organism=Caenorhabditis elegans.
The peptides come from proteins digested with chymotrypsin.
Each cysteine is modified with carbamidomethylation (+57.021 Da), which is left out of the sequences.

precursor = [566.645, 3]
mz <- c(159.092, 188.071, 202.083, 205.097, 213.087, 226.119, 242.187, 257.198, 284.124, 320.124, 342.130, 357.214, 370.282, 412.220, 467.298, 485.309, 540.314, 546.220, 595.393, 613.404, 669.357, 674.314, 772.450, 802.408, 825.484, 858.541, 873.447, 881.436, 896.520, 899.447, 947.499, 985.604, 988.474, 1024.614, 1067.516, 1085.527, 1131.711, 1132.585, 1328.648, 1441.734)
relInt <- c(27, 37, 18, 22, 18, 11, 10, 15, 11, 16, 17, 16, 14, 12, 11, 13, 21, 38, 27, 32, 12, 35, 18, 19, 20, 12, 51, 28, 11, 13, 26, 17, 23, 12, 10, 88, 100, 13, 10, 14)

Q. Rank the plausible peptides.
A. KKIKDPDAKKPEDW, probability 95%

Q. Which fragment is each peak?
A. 159.09: immonium W | 205.10: y1+ | 213.09: internal DP | 242.19: internal KI | 257.20: b2+ | 284.12: internal PDA | 320.12: y2+ | 342.13: internal PED | 357.21: internal IKD | 370.28: b3+ | 412.22: internal PDAK | 485.31: internal KIKD | 540.31: internal PDAKK | 546.22: y4+ | 595.39: b5-H2O+ | 613.40: b5+ | 674.31: y5+ | 802.41: y6+ | 825.48: b7+ | 873.45: y7+ | 896.52: b8+ | 988.47: y8+ | 1024.61: b9+ | 1067.52: y9-H2O+ | 1085.53: y9+ | 1328.65: y11+ | 1441.73: y12+

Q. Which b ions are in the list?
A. b2, b3, b5, b7, b8 and b9.

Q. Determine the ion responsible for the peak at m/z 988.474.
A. m/z 988.474 represents y8+, namely the last 8 residues (DAKKPEDW), charge 1+.